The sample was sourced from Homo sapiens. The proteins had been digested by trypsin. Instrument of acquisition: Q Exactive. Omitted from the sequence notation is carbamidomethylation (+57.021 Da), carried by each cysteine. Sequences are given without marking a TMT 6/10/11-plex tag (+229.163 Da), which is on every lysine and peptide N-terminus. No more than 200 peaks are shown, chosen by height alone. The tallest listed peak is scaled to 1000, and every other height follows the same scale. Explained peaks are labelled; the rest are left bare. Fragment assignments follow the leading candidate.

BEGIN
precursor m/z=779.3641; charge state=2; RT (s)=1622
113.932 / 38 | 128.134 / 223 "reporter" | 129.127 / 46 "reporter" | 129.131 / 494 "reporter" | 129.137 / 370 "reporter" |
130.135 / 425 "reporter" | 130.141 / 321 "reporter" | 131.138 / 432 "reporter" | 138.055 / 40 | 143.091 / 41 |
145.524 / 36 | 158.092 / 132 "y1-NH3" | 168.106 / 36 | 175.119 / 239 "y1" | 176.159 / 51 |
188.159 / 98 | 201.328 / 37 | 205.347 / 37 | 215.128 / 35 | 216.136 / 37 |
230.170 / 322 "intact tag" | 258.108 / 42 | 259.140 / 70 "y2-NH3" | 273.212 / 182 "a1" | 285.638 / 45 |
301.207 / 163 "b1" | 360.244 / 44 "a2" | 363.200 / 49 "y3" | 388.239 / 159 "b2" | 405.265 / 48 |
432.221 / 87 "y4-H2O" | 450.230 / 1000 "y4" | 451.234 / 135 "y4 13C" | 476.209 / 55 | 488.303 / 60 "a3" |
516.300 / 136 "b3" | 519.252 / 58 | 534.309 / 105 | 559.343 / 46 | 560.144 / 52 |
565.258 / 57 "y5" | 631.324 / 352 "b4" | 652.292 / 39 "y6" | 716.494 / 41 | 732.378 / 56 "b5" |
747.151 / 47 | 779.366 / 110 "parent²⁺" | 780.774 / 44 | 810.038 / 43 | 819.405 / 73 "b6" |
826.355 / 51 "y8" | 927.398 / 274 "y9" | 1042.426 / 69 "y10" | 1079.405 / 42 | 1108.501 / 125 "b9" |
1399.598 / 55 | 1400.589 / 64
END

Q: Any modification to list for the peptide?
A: Yes, it bears deamidation on N4 and deamidation on N9.

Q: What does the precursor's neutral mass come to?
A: Taking the proton mass 1.00728 off the m/z and then multiplying by 2 gives 1556.714 Da.

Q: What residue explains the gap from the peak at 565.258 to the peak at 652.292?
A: Spacing 87.034 -> serine (S), residue mass 87.032.

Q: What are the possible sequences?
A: ASQN[+0.9840]TSSSN[+0.9840]SSTR, probability 99%

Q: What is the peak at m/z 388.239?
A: At m/z 388.239 the ion is b2, which denotes the first 2 residues (AS), charge 1+.